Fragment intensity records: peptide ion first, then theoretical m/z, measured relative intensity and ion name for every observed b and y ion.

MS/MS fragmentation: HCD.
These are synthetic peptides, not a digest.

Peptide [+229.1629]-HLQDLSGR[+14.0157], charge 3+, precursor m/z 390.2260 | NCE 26
184.118|8 = b1^2, 189.135|18 = y1, 240.660|4 = b2^2, 246.156|15 = y2
304.690|31 = b3^2, 333.188|64 = y3, 345.182|3 = y6^2, 362.203|69 = b4^2
367.229|100 = b1, 401.725|4 = y7^2, 418.745|3 = b5^2, 446.272|36 = y4
480.313|46 = b2, 561.299|73 = y5, 689.358|12 = y6, 723.399|16 = b4

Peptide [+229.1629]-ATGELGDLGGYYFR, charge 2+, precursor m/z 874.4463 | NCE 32
175.119|7 = y1, 301.207|9 = b1, 322.187|1 = y2, 402.255|4 = b2
459.276|2 = b3, 588.319|8 = b4, 701.403|4 = b5, 758.425|1 = b6
762.357|2 = y6, 873.452|20 = b7, 875.441|100 = y7, 986.536|2 = b8
1043.557|2 = b9, 1047.489|4 = y9, 1100.578|4 = b10, 1160.573|4 = y10
1263.642|3 = b11, 1346.638|3 = y12, 1426.705|2 = b12, 1447.685|5 = y13
1573.774|2 = b13

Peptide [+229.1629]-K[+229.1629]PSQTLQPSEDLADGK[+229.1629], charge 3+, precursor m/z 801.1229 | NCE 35
294.218|9 = b1^2, 376.276|16 = y1, 386.260|5 = b3^2, 433.297|100 = y2
450.289|27 = b4^2, 500.813|74 = b5^2, 548.324|44 = y3, 557.355|61 = b6^2
580.803|7 = y9^2, 587.428|51 = b1, 619.361|47 = y4, 621.385|96 = b7^2
669.911|2 = b8^2, 684.481|1 = b2, 713.427|4 = b9^2, 732.445|29 = y5
771.513|2 = b3, 777.948|2 = b10^2, 835.462|14 = b11^2, 847.472|19 = y6
892.004|2 = b12^2, 899.571|10 = b4, 976.515|11 = y7, 985.036|2 = b14^2
1000.619|16 = b5, 1063.547|15 = y8, 1113.703|18 = b6, 1160.600|69 = y9
1241.762|27 = b7, 1288.658|3 = y10, 1401.742|1 = y11, 1814.933|1 = y15

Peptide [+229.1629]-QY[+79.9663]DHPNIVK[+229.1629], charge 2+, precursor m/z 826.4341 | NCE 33
358.229|12 = b1, 376.276|54 = y1, 475.344|26 = y2, 532.724|4 = b6^2
588.428|8 = y3, 589.266|5 = b7^2, 601.258|7 = b2, 638.800|7 = b8^2
647.823|5 = y8^2, 702.471|10 = y4, 716.285|100 = b3, 799.524|76 = y5
853.344|56 = b4, 936.583|48 = y6, 1051.610|3 = y7, 1064.440|6 = b6
1177.524|7 = b7, 1276.593|11 = b8, 1294.639|4 = y8

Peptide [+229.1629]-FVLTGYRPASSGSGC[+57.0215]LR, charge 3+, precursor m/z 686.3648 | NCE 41
175.119|100 = y1, 288.203|96 = y2, 377.239|58 = b1, 476.307|60 = b2
496.235|4 = y10^2, 505.255|7 = y4, 533.816|12 = b7^2, 574.285|3 = y11^2
589.391|39 = b3, 592.287|5 = y5, 617.861|3 = b9^2, 649.309|14 = y6
661.377|6 = b10^2, 684.328|8 = y13^2, 690.439|20 = b4, 704.893|4 = b11^2
733.404|15 = b12^2, 734.852|6 = y14^2, 736.341|18 = y7, 747.460|34 = b5
776.920|6 = b13^2, 805.430|15 = b14^2, 823.373|28 = y8, 840.928|16 = y16^2
885.446|9 = b15^2, 894.410|18 = y9, 910.524|13 = b6, 991.463|92 = y10